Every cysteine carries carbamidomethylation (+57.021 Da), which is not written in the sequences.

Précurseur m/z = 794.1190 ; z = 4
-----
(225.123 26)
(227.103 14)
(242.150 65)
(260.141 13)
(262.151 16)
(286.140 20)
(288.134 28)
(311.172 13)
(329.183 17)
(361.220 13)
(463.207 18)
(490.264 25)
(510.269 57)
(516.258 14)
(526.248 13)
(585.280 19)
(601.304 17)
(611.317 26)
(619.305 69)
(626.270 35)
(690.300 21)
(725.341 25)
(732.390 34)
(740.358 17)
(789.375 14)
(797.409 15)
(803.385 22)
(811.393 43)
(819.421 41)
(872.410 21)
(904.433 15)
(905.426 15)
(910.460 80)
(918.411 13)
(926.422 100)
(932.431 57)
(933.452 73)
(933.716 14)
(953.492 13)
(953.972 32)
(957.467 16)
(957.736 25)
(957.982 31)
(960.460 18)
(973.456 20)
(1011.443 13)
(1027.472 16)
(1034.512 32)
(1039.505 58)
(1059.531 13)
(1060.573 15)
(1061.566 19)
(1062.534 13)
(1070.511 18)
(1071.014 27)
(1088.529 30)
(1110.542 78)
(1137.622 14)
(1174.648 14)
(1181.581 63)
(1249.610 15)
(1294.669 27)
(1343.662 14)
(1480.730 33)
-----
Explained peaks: 262.15: y2+, 286.14: b3-H2O+, 361.22: y3+, 490.26: y4+, 619.31: y5+, 732.39: y6+, 819.42: y7+, 905.43: b15++, 1034.51: y9+, 1249.61: y11+
Ranking:
1) TTTWIWNLHADAHDFDSQTNSLEEVSR: 90%
PTMs: none; Formula: C138H201N39O48; Precursor error: -0.5 ppm; Backbone bonds with an ion: 9 of 26; Source protein: Photosystem I P700 chlorophyll a apoprotein A1 (psaA, D1J7A3); Position in protein: 43-69; Species: Ectocarpus siliculosus; Neutral mass: 3172.447 Da; Order not fixed by the main ion series: T1-F15, S17-Q18, T19-N20, S26-R27
Apparently also in the isolation window: LQSFSPELGELAAIDAETPHEK/3 at m/z 794.73, with 242.15: b2+, 329.18: b3+, 510.27: y4+, 611.32: y5+, 740.36: y6+, 789.38: b7+, 811.39: y7+, 926.42: y8+, 1039.51: y9+, 1088.53: b10+, 1110.54: y10+, 1181.58: y11+, 1294.67: y12+, 1480.73: y14+

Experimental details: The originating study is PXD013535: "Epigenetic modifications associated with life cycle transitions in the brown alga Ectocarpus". Sample source (organism): Ectocarpus siliculosus. Sample conditions: strain: Ec32; material: histones from isolated nuclei; extract: acid-extracted histones, SDS-PAGE gel band, protease digest. Enzyme used for proteolysis: trypsin. The instrument was Q Exactive HF-X, and the fragmentation method was HCD.